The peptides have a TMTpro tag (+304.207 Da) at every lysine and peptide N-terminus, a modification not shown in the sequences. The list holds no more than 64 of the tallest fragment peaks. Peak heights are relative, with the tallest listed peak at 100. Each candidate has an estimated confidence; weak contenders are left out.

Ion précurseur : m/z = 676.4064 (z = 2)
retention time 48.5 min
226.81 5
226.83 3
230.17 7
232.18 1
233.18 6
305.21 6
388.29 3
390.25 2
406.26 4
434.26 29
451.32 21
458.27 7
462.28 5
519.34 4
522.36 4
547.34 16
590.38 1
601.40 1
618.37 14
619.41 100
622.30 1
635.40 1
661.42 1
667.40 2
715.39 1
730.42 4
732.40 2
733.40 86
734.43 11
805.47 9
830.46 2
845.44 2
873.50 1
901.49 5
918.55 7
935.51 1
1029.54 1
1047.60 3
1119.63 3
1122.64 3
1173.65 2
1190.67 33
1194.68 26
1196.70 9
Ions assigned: 451.32 = y1, 522.36 = y2, 619.41 = y3, 734.43 = y4, 805.47 = y5, 918.55 = y6, 434.26 = b1, 547.34 = b2, 618.37 = b3, 733.40 = b4, 830.46 = b5, 901.49 = b6, 601.40 = y3-18, 715.39 = b4-18, 406.26 = a1, 519.34 = a2, 590.38 = a3, 873.50 = a6, 667.40 = precursor-18(2+), 305.21 = intact tag
Match: EIADPAK (almost certain)
Mods: only the fixed ones
Formula: C48[13C]14H104N10[15N]4O18
Theoretical neutral mass: 1350.8004 Da
Intensity explained: 71%
Protein: Citrate synthase (cit, Q6MK98)
Species: Bdellovibrio bacteriovorus
Observed mass: 1350.798 Da
Residues whose order the peaks leave open: none

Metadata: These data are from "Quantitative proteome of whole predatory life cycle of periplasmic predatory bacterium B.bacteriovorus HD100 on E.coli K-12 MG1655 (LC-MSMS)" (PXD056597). Origin (species): Bdellovibrio bacteriovorus HD100. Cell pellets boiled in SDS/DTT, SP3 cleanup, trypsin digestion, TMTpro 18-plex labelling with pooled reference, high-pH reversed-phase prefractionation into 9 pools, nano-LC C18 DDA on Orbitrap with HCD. Experimental condition: strain: HD100 and K-12 MG1655; material: cell pellet; genotype: wild type; medium: Ca/HEPES buffer. The peptides come from proteins digested with trypsin. Acquisition was done on Orbitrap Fusion Lumos.